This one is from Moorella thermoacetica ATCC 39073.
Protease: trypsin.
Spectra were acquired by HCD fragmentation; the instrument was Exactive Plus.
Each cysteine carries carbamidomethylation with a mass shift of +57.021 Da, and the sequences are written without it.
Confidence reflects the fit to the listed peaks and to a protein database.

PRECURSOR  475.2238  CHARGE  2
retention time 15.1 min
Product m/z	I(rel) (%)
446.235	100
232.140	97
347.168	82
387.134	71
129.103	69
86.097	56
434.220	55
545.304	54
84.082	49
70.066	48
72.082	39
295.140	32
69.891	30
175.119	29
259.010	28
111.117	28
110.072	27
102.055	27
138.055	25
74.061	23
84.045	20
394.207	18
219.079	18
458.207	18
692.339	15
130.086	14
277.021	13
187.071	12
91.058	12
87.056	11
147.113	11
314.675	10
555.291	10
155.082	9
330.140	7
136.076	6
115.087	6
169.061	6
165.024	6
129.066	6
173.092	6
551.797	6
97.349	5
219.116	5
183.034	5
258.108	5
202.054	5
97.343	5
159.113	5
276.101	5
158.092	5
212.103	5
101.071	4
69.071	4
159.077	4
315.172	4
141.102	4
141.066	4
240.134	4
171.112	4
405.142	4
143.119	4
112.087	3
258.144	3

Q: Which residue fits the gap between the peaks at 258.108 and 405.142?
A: The observed gap, 147.034, agrees with the residue mass of methionine (M) with oxidation, 147.035.

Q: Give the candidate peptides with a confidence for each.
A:
1. EGAM(+15.99)VVN(+0.98)GR: almost certain, 99%

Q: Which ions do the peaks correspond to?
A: 446.235 y4 | 232.140 y2 | 347.168 y3 | 387.134 b4-H2O | 545.304 y5 | 72.082 imm V | 175.119 y1 | 102.055 a1 | 84.045 imm E-H2O | 219.079 internal AM(+15.99) | 692.339 y6 | 187.071 b2 | 330.140 y3-NH3 | 169.061 b2-H2O | 129.066 internal GA | 258.108 b3 | 276.101 internal GAM(+15.99) | 158.092 y1-NH3 | 101.071 internal GA-CO | 159.077 a2 | 405.142 b4 | 112.087 imm R-NH3

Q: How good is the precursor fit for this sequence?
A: We calculate m/z 475.2240, so the error is -0.5 ppm.